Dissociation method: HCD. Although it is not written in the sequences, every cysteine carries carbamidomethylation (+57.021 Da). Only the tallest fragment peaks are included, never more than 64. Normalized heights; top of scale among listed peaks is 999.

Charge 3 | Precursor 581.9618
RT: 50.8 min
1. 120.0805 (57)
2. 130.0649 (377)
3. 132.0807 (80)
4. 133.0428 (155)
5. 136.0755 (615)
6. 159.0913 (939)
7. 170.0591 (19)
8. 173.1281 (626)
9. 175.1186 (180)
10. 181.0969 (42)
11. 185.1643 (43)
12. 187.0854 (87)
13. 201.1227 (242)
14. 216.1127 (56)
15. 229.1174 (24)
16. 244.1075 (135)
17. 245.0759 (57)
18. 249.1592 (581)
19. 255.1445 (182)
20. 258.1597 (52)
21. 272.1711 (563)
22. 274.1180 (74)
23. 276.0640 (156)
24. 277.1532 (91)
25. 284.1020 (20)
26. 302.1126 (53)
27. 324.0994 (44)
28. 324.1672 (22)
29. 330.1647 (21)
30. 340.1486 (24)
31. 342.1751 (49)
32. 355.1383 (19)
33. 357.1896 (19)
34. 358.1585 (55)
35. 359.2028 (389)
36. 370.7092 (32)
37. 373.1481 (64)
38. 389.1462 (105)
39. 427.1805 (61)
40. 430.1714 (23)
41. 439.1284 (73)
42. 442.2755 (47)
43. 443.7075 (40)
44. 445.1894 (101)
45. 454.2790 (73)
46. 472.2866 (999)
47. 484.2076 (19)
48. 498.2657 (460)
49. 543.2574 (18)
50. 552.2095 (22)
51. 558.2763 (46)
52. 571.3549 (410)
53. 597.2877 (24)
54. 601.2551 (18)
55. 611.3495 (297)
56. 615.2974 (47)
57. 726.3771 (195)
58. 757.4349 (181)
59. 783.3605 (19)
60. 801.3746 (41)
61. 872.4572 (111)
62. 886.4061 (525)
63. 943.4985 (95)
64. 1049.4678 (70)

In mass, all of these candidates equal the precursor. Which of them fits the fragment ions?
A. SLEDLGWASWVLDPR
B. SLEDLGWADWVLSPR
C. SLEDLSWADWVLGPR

B, SLEDLGWADWVLSPR.

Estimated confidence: 99%
Ions assigned:
m/z 472.2866: y4
m/z 159.0913: imm. W
m/z 173.1281: a2
m/z 272.1711: y2
m/z 571.3549: y5
m/z 359.2028: y3
m/z 201.1227: b2
m/z 255.1445: y2-NH3
m/z 757.4349: y6
m/z 175.1186: y1
m/z 244.1075: int. GW
m/z 872.4572: y7
m/z 445.1894: b4
m/z 943.4985: y8
m/z 274.1180: int. DW-CO
m/z 454.2790: y4-H2O
m/z 373.1481: int. WAD
m/z 427.1805: b4-H2O
m/z 245.0759: int. ED
m/z 216.1127: int. GW-CO
m/z 358.1585: int. LED
m/z 302.1126: int. DW
m/z 342.1751: y3-NH3
m/z 615.2974: b6
m/z 558.2763: b5
m/z 801.3746: b7
m/z 370.7092: y6-NH3²⁺
m/z 229.1174: int. DL
m/z 597.2877: b6-H2O
m/z 340.1486: int. LED-H2O
m/z 430.1714: int. GWAD
m/z 330.1647: b3
m/z 357.1896: int. LGW
m/z 783.3605: b7-H2O